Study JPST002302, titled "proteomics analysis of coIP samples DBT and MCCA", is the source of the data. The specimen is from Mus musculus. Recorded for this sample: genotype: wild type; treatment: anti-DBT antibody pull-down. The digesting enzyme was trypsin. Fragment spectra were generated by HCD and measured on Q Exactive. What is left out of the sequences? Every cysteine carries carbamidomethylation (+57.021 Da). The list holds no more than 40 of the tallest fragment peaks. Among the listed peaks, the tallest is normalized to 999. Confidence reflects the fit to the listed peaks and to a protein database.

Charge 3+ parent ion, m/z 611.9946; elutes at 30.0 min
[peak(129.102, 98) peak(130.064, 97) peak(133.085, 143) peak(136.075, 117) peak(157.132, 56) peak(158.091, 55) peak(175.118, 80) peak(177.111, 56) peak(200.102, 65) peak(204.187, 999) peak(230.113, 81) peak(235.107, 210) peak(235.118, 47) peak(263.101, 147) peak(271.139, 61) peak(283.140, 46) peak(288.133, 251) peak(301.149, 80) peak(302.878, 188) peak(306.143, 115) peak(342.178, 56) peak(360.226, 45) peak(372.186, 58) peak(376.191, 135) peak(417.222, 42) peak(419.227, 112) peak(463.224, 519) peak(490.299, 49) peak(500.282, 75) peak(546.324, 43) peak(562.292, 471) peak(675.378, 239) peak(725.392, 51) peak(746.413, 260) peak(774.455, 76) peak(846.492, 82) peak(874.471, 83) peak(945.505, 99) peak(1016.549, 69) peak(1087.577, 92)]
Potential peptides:
1) GTFLVTQAAAQALVSSGGR (firm)
Modifications: none; Calculated mass: 1832.9745 Da; Explained intensity: 56%; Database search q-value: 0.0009; Protein: (3R)-3-hydroxyacyl-CoA dehydrogenase (Hsd17b8, P50171); Organism: Mus musculus; Precursor neutral mass: 1832.962 Da; Stretches of unproven order: G1-F3, V5-Q7, S16-G18
Peak labels: 463.224 = y5 | 562.292 = y6 | 746.413 = y8 | 288.133 = b3-18 | 675.378 = y7 | 376.191 = y4 | 306.143 = b3 | 419.227 = b4 | 945.505 = y10 | 1087.577 = y12 | 874.471 = y9 | 230.113 = int(TQ) | 301.149 = int(TQA) | 175.118 = y1 | 500.282 = b5-18 | 1016.549 = y11 | 200.102 = int(QA) | 271.139 = int(QAA) | 372.186 = int(TQAA) | 342.178 = int(QAAA) | 158.091 = y1-17 | 283.140 = int(TQA-18) | 360.226 = int(FLV)